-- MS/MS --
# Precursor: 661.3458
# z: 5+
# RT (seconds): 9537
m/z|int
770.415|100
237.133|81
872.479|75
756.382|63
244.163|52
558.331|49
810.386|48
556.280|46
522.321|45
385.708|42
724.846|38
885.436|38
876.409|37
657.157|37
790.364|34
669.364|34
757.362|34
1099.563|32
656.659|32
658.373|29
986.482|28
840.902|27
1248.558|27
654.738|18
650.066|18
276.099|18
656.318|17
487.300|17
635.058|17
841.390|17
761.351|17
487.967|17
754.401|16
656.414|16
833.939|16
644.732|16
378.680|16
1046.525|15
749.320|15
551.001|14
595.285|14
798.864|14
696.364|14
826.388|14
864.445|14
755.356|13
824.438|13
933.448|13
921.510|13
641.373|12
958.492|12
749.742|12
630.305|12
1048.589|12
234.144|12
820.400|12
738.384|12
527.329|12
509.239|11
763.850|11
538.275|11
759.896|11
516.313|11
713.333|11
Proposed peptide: NRPTSISWDGLDSGKLYTLVLTDPDAPSRK
Match confidence: very likely, 90%
PTMs: none
Chemical formula: C145H232N40O48
Theoretical neutral mass: 3301.6943 Da
Mass error: -0.5 ppm
Matched intensity: 26%
Cleavages seen: 8 of 29
Measured neutral mass: 3301.693 Da
Peak assignments:
385.708,y7++
487.300,y4
538.275,b5-H2O
556.280,b5
558.331,y5
669.364,b6
738.384,b7-H2O
770.415,y7
885.436,y8
986.482,y9
1099.563,y10

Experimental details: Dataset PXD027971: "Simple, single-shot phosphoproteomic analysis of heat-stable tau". The study covers Macaca mulatta and Rattus norvegicus. Recorded for this sample: material: dorsolateral prefrontal cortex; time: 25.3 years of age; age group: aged; extract: heat-stable fraction, total lysate (unenriched). The protein sample was treated with trypsin for digestion. Recorded on Q Exactive.